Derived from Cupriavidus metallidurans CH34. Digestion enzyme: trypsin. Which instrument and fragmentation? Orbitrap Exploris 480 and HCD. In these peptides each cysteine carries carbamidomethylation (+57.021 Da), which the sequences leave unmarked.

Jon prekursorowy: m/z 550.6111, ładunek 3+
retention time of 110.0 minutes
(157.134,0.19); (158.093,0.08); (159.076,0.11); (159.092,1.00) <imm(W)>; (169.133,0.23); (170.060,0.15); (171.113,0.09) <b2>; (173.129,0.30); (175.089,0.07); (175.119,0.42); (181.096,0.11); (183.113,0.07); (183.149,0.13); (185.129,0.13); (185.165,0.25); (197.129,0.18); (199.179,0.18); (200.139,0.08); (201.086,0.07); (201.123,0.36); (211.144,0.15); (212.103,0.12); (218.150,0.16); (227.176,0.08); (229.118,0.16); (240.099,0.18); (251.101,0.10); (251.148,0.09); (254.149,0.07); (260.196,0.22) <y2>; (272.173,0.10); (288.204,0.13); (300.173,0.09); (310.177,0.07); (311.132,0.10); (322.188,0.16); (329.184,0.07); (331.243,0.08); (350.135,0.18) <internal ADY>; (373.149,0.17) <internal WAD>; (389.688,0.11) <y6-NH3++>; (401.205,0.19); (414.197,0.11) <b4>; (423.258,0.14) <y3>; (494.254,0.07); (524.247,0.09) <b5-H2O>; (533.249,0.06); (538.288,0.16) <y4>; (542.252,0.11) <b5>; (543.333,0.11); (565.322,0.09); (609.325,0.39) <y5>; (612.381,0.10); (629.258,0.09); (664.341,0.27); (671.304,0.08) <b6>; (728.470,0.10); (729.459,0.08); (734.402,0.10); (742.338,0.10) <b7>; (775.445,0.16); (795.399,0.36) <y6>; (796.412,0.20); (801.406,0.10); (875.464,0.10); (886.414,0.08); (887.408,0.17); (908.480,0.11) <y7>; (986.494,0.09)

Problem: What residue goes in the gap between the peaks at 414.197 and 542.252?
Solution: Subtraction gives 128.055, which matches the residue mass of glutamine (Q) (128.059).

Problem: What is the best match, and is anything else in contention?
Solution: LGDQQEALWADYLK
Assignment confidence: high, 99%

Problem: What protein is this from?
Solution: Gamma-butyrobetaine hydroxylase-like N-terminal domain-containing protein (Rmet_0370, Q1LRH0), residues 100 to 113.

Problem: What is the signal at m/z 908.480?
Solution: The peak at m/z 908.480 is assigned to y7, which represents the last 7 residues (LWADYLK), charge 1+.

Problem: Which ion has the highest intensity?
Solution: The identity of the m/z 159.092 peak is imm(W): the immonium ion of tryptophan.

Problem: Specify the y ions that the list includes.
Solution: y2, y3, y4, y5, y6 and y7.